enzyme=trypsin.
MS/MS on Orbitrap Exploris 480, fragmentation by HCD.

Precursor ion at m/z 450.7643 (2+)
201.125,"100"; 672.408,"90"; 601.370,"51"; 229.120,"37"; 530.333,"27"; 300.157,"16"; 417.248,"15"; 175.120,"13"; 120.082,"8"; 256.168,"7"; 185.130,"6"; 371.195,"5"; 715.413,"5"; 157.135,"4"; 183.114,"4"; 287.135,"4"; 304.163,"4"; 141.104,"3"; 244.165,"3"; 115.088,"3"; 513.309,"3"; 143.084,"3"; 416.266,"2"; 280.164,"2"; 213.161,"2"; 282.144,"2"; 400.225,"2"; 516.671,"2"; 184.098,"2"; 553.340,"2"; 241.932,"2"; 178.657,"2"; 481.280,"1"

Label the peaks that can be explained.
| m/z | ion |
|---|---|
| 201.13 | a2 |
| 672.41 | y6 |
| 601.37 | y5 |
| 229.12 | b2 |
| 530.33 | y4 |
| 300.16 | b3 |
| 417.25 | y3 |
| 175.12 | y1 |
| 256.17 | internal-LAA |
| 185.13 | internal-LA |
| 371.20 | b4 |
| 157.14 | internal-LA-28 |
| 287.14 | y2-17 |
| 304.16 | y2 |
| 115.09 | internal-AA-28 |
| 513.31 | y4-17 |
| 143.08 | internal-AA |
| 282.14 | b3-18 |
| 400.23 | y3-17 |

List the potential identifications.
DLAALIER - near certain

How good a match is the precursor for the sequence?
With a calculated m/z of 450.7611, the error comes to +7.1 ppm.